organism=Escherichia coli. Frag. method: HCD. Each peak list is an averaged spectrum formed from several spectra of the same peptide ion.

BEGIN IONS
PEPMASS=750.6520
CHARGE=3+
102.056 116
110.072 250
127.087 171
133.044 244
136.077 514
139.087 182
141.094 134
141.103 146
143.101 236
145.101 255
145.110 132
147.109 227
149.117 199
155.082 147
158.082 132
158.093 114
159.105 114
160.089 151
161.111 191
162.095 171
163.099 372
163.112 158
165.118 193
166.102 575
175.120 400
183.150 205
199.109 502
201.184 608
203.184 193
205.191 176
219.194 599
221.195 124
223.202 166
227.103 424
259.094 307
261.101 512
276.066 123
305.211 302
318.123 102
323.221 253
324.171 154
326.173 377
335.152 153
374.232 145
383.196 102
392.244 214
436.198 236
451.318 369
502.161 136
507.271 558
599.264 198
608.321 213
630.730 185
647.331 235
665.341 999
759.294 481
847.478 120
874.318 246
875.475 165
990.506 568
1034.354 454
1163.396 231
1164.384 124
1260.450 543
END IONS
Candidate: [iTRAQ8plex]-SDTGPLDPEC[Carbamidomethyl]DC[Carbamidomethyl]YTC[Carbamidomethyl]R
Chance of being right: 99%
Not ruled out: -
Formula: C83[13C]7H140N25[15N]O35S3; Calculated mass: 2248.9342 Da; Intensity explained: 48%; Cleavages seen: 14 of 15; Species: Escherichia coli
Fragment assignments: 175.120: y_1; 335.152: y_2; 436.198: y_3; 599.264: y_4; 759.294: y_5; 874.318: y_6; 1034.354: y_7; 1163.396: y_8; 1260.450: y_9; 630.730: y_9(2+); 392.244: b_1; 507.271: b_2; 608.321: b_3; 665.341: b_4; 875.475: b_6; 990.506: b_7; 158.093: y_1-NH3; 318.123: y_2-NH3; 647.331: b_4-H2O; 847.478: a_6; 326.173: internal PLD; 383.196: internal GPLD; 502.161: internal DPEC[Carbamidomethyl]; 102.056: immonium E; 133.044: immonium C(cam); 136.077: immonium Y; 305.211: intact tag; 1164.384: y_8+i